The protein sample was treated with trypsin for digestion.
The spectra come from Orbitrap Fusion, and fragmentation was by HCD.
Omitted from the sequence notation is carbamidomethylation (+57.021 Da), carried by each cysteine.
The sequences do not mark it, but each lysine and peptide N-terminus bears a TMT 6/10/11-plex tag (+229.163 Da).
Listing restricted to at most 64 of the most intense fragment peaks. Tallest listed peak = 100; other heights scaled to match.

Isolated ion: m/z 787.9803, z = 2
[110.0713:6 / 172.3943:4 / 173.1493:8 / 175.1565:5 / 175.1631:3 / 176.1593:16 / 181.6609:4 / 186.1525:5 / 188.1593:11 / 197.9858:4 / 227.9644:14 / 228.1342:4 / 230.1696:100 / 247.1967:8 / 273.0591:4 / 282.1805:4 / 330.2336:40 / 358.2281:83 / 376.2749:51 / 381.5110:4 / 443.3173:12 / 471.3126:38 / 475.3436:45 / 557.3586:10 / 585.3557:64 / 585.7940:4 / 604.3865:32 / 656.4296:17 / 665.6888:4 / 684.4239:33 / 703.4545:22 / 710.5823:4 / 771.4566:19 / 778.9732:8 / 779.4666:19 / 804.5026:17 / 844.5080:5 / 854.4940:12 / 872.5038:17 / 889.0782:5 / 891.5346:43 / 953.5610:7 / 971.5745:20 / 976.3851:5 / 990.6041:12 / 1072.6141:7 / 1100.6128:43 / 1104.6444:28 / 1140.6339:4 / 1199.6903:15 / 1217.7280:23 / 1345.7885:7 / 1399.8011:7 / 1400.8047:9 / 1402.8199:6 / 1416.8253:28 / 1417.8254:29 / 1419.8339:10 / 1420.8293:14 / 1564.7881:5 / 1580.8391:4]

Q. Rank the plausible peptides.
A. QLNVSTVEVK [0.99]

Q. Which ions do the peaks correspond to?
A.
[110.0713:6 n/a / 172.3943:4 n/a / 173.1493:8 n/a / 175.1565:5 n/a / 175.1631:3 n/a / 176.1593:16 n/a / 181.6609:4 n/a / 186.1525:5 n/a / 188.1593:11 n/a / 197.9858:4 n/a / 227.9644:14 n/a / 228.1342:4 LN internal / 230.1696:100 cleaved tag / 247.1967:8 n/a / 273.0591:4 n/a / 282.1805:4 n/a / 330.2336:40 a1 / 358.2281:83 b1 / 376.2749:51 y1 / 381.5110:4 n/a / 443.3173:12 a2 / 471.3126:38 b2 / 475.3436:45 y2 / 557.3586:10 a3 / 585.3557:64 b3 / 585.7940:4 n/a / 604.3865:32 y3 / 656.4296:17 a4 / 665.6888:4 n/a / 684.4239:33 b4 / 703.4545:22 y4 / 710.5823:4 n/a / 771.4566:19 b5 / 778.9732:8 prec-H2O^2 / 779.4666:19 prec-NH3^2 / 804.5026:17 y5 / 844.5080:5 a6 / 854.4940:12 b6-H2O / 872.5038:17 b6 / 889.0782:5 n/a / 891.5346:43 y6 / 953.5610:7 b7-H2O / 971.5745:20 b7 / 976.3851:5 n/a / 990.6041:12 y7 / 1072.6141:7 a8 / 1100.6128:43 b8 / 1104.6444:28 y8 / 1140.6339:4 n/a / 1199.6903:15 b9 / 1217.7280:23 y9 / 1345.7885:7 n/a / 1399.8011:7 n/a / 1400.8047:9 n/a / 1402.8199:6 n/a / 1416.8253:28 n/a / 1417.8254:29 n/a / 1419.8339:10 n/a / 1420.8293:14 n/a / 1564.7881:5 n/a / 1580.8391:4 n/a]

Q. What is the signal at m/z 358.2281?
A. The peak at m/z 358.2281 comes from b1, that is, the first residue (Q), charge 1+.